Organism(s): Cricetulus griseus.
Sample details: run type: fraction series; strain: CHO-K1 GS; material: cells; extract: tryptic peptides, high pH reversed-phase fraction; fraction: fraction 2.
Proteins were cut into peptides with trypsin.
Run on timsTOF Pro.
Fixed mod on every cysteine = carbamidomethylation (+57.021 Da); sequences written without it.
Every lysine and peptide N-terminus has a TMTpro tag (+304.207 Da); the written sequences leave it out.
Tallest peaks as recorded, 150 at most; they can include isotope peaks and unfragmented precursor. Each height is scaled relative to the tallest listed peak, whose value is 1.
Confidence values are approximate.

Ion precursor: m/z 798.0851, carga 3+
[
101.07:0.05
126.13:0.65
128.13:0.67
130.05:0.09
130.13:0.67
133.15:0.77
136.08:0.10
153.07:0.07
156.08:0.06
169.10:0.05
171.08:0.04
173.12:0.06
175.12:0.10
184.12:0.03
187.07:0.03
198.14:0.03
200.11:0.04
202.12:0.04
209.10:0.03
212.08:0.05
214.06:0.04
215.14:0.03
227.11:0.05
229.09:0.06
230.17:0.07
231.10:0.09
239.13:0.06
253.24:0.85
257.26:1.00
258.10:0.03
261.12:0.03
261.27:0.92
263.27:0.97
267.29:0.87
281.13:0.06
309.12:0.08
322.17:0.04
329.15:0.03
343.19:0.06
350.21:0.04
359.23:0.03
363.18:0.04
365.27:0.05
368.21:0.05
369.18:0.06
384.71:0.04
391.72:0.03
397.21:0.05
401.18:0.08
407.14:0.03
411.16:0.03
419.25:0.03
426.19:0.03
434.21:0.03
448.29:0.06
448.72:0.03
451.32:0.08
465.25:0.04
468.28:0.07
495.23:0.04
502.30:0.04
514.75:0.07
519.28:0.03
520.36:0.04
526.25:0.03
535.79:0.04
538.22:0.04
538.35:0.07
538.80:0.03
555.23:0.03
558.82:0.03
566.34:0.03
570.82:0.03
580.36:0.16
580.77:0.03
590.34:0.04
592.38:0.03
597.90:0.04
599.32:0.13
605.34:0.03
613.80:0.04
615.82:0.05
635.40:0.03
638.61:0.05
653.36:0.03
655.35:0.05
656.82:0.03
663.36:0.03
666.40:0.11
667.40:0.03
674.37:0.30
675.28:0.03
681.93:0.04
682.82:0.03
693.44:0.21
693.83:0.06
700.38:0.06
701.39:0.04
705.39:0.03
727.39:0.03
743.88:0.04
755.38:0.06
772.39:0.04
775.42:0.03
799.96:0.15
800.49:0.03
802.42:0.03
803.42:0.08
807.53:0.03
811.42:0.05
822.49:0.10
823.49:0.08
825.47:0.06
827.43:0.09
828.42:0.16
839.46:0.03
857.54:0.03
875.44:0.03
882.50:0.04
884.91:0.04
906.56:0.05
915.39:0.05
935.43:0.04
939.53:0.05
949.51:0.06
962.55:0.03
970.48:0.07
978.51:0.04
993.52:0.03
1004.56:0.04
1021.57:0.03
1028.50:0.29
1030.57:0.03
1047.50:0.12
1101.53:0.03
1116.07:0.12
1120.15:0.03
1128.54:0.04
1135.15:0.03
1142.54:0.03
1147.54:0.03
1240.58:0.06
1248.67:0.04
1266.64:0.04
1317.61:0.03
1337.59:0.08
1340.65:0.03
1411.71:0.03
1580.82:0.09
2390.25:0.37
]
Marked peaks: immonium Q (101.07); reporter (126.13); reporter (128.13); reporter (130.13); reporter (133.15); immonium Y (136.08); y1 (451.32); b1 (468.28); y6-H2O++ (502.30); y2 (580.36); b2 (599.32); y8-NH3++ (615.82); y3 (693.44); y4 (822.49); y4 M+1 (823.49); b4 (828.42); y6-NH3 (1004.56); y6 (1021.57); b6-H2O (1028.50); b7-NH3 (1128.54)
Candidate: YMTQMSVPEQAELEK, high, 90%
Mods: only the fixed ones | Formula: C92[13C]14H172N20[15N]4O33S2 | Calculated monoisotopic mass: 2391.2311 Da | Precursor mass error: +1.0 ppm | Bond coverage: 8 of 14 | Order taken from the database: T3-Q4, M5-E9, Q10-A11